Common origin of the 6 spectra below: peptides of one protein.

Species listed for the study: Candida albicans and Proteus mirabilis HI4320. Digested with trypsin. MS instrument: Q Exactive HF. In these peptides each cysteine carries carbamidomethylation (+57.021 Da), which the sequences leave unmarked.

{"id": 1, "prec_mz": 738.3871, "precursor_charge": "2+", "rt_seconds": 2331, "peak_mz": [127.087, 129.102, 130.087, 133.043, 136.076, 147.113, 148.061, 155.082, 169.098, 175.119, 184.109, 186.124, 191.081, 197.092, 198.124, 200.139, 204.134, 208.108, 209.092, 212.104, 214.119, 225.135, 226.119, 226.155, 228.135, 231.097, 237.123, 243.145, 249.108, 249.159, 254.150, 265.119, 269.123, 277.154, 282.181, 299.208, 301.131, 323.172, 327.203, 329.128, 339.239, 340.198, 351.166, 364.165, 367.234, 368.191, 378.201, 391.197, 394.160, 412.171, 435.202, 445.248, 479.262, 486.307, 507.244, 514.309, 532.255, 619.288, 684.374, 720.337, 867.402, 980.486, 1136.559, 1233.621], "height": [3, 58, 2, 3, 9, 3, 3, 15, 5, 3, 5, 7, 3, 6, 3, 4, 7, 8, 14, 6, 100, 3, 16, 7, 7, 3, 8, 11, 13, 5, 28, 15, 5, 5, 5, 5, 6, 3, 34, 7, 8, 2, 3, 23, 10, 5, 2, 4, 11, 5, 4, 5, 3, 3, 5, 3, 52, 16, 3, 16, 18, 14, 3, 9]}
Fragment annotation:
mz,ion
129.102,y1-H2O
130.087,y1-NH3
133.043,imm(C(cam))
147.113,y1
186.124,y2-H2O
204.134,y2
225.135,b2-H2O
226.119,b2-NH3
243.145,b2
254.150,int. PGV
269.123,int. NPG
323.172,b3-NH3
329.128,int. PAC
340.198,b3
364.165,y3
367.234,int. PGVI
368.191,int. NPGV
435.202,y4
479.262,b5-NH3
532.255,y5
619.288,y6
720.337,y7
867.402,y8
980.486,y9
1233.621,y12
Suggested sequence: KNPGVIFTSPACGK (confidence 99%)

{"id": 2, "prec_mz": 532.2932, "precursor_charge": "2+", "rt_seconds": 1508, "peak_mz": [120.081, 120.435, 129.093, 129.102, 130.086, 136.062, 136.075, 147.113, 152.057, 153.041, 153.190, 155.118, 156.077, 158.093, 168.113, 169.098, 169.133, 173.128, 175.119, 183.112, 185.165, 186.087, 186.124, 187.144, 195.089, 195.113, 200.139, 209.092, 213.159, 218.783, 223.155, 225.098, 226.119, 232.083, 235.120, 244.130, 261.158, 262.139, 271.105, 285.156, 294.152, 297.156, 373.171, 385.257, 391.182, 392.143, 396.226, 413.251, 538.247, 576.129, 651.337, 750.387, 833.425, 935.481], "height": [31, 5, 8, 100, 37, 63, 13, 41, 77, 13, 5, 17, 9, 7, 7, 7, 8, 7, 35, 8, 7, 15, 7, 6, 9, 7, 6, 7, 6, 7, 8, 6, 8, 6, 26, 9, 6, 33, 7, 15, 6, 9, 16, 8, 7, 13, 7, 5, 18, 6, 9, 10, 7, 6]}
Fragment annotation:
mz,ion
120.081,imm(F)
129.102,y1-H2O
130.086,y1-NH3
147.113,y1
168.113,b2-H2O
169.098,b2-NH3
186.124,b2
244.130,y2-H2O
262.139,y2
285.156,int. GQV
297.156,b3-NH3
373.171,y3-H2O
385.257,a4
391.182,y3
392.143,int. FED
396.226,b4-NH3
413.251,b4
538.247,y4
651.337,y5
935.481,y8
Suggested sequence: KGQVLFEDK (confidence 99%)

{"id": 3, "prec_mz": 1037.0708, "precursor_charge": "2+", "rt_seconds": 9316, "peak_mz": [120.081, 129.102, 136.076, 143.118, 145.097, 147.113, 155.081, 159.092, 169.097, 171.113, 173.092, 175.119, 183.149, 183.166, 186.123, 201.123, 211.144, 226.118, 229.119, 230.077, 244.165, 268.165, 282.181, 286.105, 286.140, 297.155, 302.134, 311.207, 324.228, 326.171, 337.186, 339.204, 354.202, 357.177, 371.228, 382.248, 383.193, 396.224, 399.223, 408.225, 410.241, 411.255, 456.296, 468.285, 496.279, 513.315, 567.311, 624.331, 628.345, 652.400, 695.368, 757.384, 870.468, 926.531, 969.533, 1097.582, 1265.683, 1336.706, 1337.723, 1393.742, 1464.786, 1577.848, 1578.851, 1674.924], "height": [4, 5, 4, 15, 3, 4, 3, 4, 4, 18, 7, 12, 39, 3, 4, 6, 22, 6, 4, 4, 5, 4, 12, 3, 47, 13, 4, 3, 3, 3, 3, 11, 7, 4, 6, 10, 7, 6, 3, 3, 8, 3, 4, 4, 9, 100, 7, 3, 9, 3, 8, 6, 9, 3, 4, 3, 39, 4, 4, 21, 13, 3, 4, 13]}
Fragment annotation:
mz,ion
143.118,a2
155.081,int. GP
169.097,int. AP
171.113,b2
175.119,y1
183.149,int. LP-CO
201.123,int. LD-CO
211.144,int. LP
226.118,int. GAP
229.119,int. LD
282.181,int. PIA
286.140,b3
297.155,int. PAQ
324.228,int. LPI
326.171,int. DLP
339.204,int. PIAG
371.228,a4
396.224,int. PAQV
399.223,b4
410.241,int. PIAGA
456.296,y4
468.285,a5
496.279,b5
513.315,y5
624.331,y12-H2O 2+
628.345,y6
757.384,y7
870.468,y8
969.533,y9
1097.582,y10
1265.683,y12
1336.706,y13
1393.742,y14
1464.786,y15
1577.848,y16
1578.851,y16 isotope
1674.924,y17
Suggested sequence: GLDLPIAGAPAQVIEDGPAIR (confidence 99%)

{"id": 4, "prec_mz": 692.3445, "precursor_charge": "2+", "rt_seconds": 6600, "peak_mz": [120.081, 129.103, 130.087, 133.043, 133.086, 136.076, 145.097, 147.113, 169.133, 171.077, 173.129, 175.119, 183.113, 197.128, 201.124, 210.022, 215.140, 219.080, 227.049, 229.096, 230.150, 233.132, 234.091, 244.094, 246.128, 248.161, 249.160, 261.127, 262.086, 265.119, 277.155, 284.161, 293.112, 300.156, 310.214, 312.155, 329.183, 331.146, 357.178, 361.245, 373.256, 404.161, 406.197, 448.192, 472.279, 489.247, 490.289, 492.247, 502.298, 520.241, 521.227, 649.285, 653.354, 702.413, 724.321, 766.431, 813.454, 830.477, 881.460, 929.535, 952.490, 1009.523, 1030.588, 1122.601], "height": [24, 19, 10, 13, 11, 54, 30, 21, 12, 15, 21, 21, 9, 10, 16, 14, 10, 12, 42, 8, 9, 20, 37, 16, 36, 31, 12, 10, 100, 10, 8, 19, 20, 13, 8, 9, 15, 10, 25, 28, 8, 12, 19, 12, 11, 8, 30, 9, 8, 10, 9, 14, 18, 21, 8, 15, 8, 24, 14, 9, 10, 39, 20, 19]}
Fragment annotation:
mz,ion
129.103,y1-H2O
130.087,y1-NH3
133.043,imm(C(cam))
136.076,imm(Y)
147.113,y1
230.150,y2-H2O
234.091,a2
244.094,int. GAD
248.161,y2
262.086,b2
300.156,int. ADL
331.146,int. CLG
357.178,int. LGAD
361.245,y3
406.197,int. LYE
472.279,y4-H2O
490.289,y4
521.227,int. DLYE
653.354,y5
766.431,y6
881.460,y7
952.490,y8
1009.523,y9
1122.601,y10
Suggested sequence: TCLGADLYELTK (confidence 99%)
Apparently also in the isolation window: M[Oxidation]AGQLGNEQVTVQSLEVVR (3+, m/z 692.02): y1 175.119, b2 219.080, y3 373.256, b4 404.161, y4 502.298, y6 702.413, y7 830.477, y9 1030.588

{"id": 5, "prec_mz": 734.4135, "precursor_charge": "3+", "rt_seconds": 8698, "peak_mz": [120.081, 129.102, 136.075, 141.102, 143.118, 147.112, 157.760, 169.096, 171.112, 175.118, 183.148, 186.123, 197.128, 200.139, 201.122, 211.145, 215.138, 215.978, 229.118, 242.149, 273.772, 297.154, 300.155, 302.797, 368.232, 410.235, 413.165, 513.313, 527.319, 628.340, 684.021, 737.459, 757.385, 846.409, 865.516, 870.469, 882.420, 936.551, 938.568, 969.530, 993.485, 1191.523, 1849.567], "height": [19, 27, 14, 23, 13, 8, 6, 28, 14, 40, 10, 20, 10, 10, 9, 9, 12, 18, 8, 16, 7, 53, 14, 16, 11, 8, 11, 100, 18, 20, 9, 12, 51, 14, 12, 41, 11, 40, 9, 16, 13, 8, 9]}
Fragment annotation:
mz,ion
141.102,b3-H2O 2+
143.118,int. GL-CO
169.096,b2-NH3
171.112,int. GL
175.118,y1
183.148,int. LP-CO
186.123,b2
201.122,int. LD-CO
211.145,int. LP
229.118,int. LD
242.149,int. IAG
297.154,int. PAQ
513.313,y5
527.319,b5
628.340,y6
737.459,b7
757.385,y7
865.516,b9
870.469,y8
936.551,b10
969.530,y9
Suggested sequence: KGLDLPIAGAPAQVIEDGPAIR (confidence 99%)

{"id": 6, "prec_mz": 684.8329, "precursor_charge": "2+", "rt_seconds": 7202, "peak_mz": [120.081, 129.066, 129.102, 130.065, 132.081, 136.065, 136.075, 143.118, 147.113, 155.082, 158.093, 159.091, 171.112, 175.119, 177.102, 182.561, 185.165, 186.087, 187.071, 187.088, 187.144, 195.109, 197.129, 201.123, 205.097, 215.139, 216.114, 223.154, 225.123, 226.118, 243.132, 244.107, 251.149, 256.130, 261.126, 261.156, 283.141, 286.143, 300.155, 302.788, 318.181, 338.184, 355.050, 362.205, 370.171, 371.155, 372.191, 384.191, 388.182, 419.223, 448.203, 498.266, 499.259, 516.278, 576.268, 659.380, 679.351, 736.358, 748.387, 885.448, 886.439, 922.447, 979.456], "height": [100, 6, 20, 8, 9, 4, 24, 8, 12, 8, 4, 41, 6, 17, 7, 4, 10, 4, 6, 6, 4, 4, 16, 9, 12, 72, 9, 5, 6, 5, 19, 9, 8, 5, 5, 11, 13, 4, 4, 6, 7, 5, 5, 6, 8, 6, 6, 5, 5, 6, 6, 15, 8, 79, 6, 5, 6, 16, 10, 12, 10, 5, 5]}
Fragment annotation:
mz,ion
120.081,imm(F)
129.102,y1-H2O
136.075,imm(Y)
147.113,y1
155.082,int. PG
159.091,imm(W)
177.102,int. FG-CO
205.097,int. FG
215.139,a2
216.114,int. GW-CO
225.123,b2-H2O
243.132,b2
244.107,int. GW
256.130,int. PGT
261.126,int. YP
261.156,y2
318.181,int. LFG
362.205,y3
370.171,int. PGTN
372.191,b3-H2O
419.223,y4
498.266,y5-H2O
499.259,y5-NH3
516.278,y5
679.351,y6
736.358,y7
922.447,y8
979.456,y9
Suggested sequence: ELFGWGYPGTNK (confidence 99%)

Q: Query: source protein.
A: Na(+)-translocating NADH-quinone reductase subunit A (nqrA, B4EUT4, Proteus mirabilis).

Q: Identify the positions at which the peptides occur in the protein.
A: KGLDLPIAGAPAQVIEDGPAIR (6-27), GLDLPIAGAPAQVIEDGPAIR (7-27), KGQVLFEDK (53-61), KNPGVIFTSPACGK (62-75), TCLGADLYELTK (277-288), ELFGWGYPGTNK (333-344).

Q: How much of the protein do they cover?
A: Coverage by residue: 69 of 446 (15%).